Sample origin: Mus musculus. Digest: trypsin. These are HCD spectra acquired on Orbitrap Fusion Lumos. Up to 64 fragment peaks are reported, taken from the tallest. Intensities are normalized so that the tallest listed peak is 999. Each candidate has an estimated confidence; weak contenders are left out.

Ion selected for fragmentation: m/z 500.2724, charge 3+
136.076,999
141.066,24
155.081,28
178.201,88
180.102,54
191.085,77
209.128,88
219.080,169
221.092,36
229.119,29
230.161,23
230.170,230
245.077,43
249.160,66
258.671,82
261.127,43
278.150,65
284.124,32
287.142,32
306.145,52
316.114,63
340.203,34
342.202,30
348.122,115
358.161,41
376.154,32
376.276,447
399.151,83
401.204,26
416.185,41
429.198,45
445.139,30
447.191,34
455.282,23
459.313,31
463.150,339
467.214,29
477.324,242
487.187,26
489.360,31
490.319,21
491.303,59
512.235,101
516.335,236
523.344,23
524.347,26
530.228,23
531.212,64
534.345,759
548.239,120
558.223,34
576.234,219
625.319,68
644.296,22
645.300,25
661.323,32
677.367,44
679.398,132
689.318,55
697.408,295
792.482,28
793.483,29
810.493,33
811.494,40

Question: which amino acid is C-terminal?
Residue: lysine (K).

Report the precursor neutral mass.
Using (m/z − 1.00728) × 3, the mass is 1497.795 Da.

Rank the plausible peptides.
M[Oxidation]AEDLILYGTK[TMT6plex]
Estimated confidence: firm
Other possibilities: none

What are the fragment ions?
376.276 y1 | 477.324 y2 | 534.345 y3 | 697.408 y4 | 810.493 y5 | 219.080 b2 | 348.122 b3 | 463.150 b4 | 576.234 b5 | 689.318 b6 | 459.313 y2-H2O | 230.161 y2-H2O++ | 516.335 y3-H2O | 258.671 y3-H2O++ | 679.398 y4-H2O | 340.203 y4-H2O++ | 792.482 y5-H2O | 155.081 b2-CH4SO | 284.124 b3-CH4SO | 399.151 b4-CH4SO | 445.139 b4-H2O | 512.235 b5-CH4SO | 558.223 b5-H2O | 625.319 b6-CH4SO | 191.085 a2 | 548.239 a5 | 661.323 a6 | 221.092 internal YG | 229.119 internal DL | 245.077 internal ED | 316.114 internal AED | 342.202 internal DLI | 358.161 internal EDL | 429.198 internal AEDL | 136.076 imm(Y) | 230.170 cleaved tag

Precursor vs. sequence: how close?
theoretical_mz=500.2723; error=+0.1 ppm.